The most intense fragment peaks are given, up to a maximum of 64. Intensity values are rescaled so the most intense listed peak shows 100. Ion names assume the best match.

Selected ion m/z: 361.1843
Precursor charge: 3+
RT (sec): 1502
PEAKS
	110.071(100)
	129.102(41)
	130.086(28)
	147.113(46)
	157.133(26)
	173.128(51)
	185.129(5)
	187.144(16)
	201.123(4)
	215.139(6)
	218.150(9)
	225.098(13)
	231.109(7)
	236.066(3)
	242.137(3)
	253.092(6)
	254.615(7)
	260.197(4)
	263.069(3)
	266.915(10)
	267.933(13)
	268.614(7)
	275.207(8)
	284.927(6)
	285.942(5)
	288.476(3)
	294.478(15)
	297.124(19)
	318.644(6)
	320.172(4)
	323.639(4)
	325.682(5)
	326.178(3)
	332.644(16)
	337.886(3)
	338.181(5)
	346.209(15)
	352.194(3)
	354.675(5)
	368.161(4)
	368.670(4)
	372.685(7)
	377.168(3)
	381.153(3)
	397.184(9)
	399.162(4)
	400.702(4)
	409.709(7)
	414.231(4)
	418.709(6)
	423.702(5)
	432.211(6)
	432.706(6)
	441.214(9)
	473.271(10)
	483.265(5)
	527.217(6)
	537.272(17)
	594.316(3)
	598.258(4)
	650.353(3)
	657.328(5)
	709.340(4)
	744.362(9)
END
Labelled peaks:
ion	m/z
y1 +K	147.113
y2 +A	218.150
y4 +GA	346.209
y5 +H	483.265
y5^2+	242.137
y7 +SS	657.328
y8 +S	744.362
y8^2+	372.685
y9^2+ +H	441.214
y9^3+	294.478
b2 +SL	201.123
b3 +H	338.181
b7^2+	368.670
b8^2+ +G	397.184
b9^2+ +A	432.706
y1-H2O	129.102
y1-NH3	130.086
y9-H2O^2+	432.211
b3-H2O	320.172
a2	173.128
internal-HS	225.098
internal-HSSS	399.162
immonium H	110.071
Best hit: SLHSSSHGAAK
Posterior probability: 99%
Mods: none
Theoretical neutral mass: 1080.5312 Da
Precursor error: -0.1 ppm
Protein's organism: Mus musculus
Measured neutral mass: 1080.531 Da

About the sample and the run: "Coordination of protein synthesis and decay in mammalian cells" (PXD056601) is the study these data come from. Material from Mus musculus was analysed. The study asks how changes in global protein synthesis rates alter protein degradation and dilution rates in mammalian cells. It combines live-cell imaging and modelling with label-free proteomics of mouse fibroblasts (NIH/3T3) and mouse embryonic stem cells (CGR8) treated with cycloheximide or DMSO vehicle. The protease used was trypsin. The instrument in this experiment was Orbitrap Exploris 480; ions were fragmented by HCD.